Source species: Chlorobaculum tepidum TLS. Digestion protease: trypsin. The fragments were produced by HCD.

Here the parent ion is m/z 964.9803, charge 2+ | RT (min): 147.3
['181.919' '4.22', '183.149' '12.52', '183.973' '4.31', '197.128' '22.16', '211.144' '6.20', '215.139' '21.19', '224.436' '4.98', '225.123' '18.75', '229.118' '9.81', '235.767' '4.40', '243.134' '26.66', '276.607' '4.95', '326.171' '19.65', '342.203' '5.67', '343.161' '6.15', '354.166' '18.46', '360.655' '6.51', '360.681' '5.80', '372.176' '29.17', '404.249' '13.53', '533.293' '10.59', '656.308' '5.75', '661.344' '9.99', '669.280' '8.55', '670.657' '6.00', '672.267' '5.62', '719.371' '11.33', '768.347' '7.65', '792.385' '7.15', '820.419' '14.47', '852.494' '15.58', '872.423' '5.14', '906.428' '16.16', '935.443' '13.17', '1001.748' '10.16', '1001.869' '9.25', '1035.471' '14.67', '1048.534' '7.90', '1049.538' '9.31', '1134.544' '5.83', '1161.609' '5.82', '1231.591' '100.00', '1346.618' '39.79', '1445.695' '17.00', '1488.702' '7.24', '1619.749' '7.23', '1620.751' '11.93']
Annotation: y4+ (404.25), y5+ (533.29), y6+ (719.37), y7+ (820.42), y8+ (935.44), y9+ (1048.53), y10+ (1161.61), y14+ (1619.75), b2+ (197.13), b7+ (768.35), internal-PLD (326.17), internal-DLI (342.20), internal-LDN (343.16), internal-PLDNND (669.28), y9+ iso1 (1049.54), y14+ iso1 (1620.75)
Proposed peptide: VPLDNNDLIDTWEGTVK (near certain, 99%)
Chemical formula: C85H133N21O30
Theoretical neutral mass: 1927.9527 Da
Error: -3.5 ppm
Intensity explained: 28%
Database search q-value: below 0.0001
Precursor neutral mass: 1927.946 Da
Likely co-fragmented peptide: EIELVDPVENMGAQMVR, 2+, precursor 965.47. Ions: b2+ (243.13), b3+ (372.18), y6+ (661.34), y7+ (792.39), y8+ (906.43), y9+ (1035.47), y10+ (1134.54), y11+ (1231.59), y12+ (1346.62)